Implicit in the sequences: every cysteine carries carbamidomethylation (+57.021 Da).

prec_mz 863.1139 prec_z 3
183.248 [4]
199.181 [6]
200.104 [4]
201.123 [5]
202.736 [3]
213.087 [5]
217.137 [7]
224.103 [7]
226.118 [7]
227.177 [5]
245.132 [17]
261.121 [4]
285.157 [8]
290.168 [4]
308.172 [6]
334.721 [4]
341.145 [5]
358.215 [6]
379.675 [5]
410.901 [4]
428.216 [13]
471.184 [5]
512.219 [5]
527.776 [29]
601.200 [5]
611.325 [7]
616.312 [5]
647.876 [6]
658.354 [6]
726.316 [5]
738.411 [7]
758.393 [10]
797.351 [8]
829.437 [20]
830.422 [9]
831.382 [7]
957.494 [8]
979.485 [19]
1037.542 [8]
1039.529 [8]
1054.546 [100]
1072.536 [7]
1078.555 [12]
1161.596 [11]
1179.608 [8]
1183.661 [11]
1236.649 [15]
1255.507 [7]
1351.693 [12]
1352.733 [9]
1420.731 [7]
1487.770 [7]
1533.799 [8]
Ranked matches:
#1 GLHTGILDGDVTGPSIPQAFGLHER | 99%
PTMs: none | Calculated monoisotopic mass: 2586.3190 Da | Share of listed intensity explained: 58% | Backbone bonds with an ion: 12 of 24 | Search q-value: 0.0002 | Protein match: Iron-sulfur cluster carrier protein (ANACAC_00821, B0MB94) | Species: Anaerostipes caccae | Precursor neutral mass: 2586.320 Da
What each peak is:
611.325	y5
758.393	y6
829.437	y7
957.494	y8
1054.546	y9
527.776	y9^2
1351.693	y12
308.172	b3
290.168	b6^2
979.485	b10
1078.555	b11
1179.608	b12
1420.731	b15
1533.799	b16
1236.649	y11-H2O
1161.596	b12-H2O
199.181	internal-IL-CO
200.104	internal-QA
201.123	internal-VT
226.118	internal-PQ
227.177	internal-IL

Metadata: Organisms in this study: Anaerostipes caccae and Pseudoramibacter alactolyticus. Sample details: material: cells; time: mid-exponential phase. Digested with trypsin. For these measurements the instrument was Q Exactive and fragmentation was done by HCD.